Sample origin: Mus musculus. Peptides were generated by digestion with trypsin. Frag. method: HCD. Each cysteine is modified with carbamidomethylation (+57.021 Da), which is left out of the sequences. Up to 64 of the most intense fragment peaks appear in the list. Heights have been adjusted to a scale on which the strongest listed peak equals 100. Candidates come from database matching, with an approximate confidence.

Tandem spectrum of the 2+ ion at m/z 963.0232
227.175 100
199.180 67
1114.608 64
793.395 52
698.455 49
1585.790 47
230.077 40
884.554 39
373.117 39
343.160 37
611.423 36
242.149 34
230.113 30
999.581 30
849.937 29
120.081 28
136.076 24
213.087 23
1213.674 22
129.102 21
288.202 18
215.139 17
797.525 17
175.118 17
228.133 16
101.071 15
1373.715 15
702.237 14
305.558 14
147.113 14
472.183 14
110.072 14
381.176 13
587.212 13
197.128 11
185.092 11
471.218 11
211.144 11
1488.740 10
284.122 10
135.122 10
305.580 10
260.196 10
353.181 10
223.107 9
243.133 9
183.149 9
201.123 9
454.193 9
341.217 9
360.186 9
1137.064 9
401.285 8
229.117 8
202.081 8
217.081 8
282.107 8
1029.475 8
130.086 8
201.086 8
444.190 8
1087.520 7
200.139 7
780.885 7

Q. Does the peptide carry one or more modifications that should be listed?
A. Modifications to report: none.

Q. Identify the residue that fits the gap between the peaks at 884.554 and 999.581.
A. The spacing of 115.027 matches aspartate (D), whose residue mass is 115.027.

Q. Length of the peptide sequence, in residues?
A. Residue count: 17.

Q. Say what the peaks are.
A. y1 +R (175.118), y2 +L (288.202), y3 +I (401.285), y5 +PI (611.423), y6 +S (698.455), y7 +V (797.525), y8 +S (884.554), y9 +D (999.581), y10 +D (1114.608), y11 +V (1213.674), y12 +C (1373.715), y13 +D (1488.740), y14 +P (1585.790), y14^2 (793.395), y15^2 +L (849.937), b2 +LI (227.175), a2 (199.180), internal LP-CO (183.149), internal SP (185.092), internal LP (211.144), internal PD (213.087), internal PDC (373.117), internal PDCV (472.183), internal PDCVD (587.212), internal PDCVDD (702.237)

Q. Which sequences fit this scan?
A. LILPDCVDDSVSPIILR (very high, 99%)

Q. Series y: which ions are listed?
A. y1, y2, y3, y5, y6, y7, y8, y9, y10, y11, y12, y13, y14 and y15.

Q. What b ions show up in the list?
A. b2.